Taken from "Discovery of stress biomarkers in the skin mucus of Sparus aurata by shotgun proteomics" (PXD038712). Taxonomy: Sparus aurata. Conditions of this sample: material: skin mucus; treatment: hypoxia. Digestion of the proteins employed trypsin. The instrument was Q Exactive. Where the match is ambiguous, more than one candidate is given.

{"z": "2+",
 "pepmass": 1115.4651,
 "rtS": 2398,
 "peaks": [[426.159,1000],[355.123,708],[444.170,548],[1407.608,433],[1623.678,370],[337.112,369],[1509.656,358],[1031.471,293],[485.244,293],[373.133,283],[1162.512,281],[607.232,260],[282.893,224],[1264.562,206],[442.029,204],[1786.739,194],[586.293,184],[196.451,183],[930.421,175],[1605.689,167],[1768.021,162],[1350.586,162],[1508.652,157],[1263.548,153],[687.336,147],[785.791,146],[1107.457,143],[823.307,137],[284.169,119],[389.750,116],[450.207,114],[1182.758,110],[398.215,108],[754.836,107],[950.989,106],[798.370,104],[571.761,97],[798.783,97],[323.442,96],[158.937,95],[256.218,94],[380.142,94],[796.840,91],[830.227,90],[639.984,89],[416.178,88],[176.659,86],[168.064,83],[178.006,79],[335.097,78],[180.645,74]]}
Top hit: (-17.03)-QSSSAYDTGSTMTDQTTSNHK
How sure: very high, 99%
Formula: C88H136N26O40S
Theoretical neutral mass: 2228.9128 Da
Mass error: +1.3 ppm
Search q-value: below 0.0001
Order taken from the database: Q1-S4, D14-Q15, H20-K21
Peak labels: 284.169 y2; 355.123 b4-H2O; 373.133 b4; 380.142 int. YDT; 398.215 y3; 416.178 a5; 426.159 b5-H2O; 444.170 b5; 485.244 y4; 586.293 y5; 607.232 b6; 687.336 y6; 754.836 y14++; 798.370 y7-NH3; 823.307 b8; 930.421 y8; 1031.471 y9; 1162.512 y10; 1263.548 y11; 1264.562 y11 isotope; 1350.586 y12; 1407.608 y13; 1508.652 y14; 1605.689 y15-H2O; 1623.678 y15; 1786.739 y16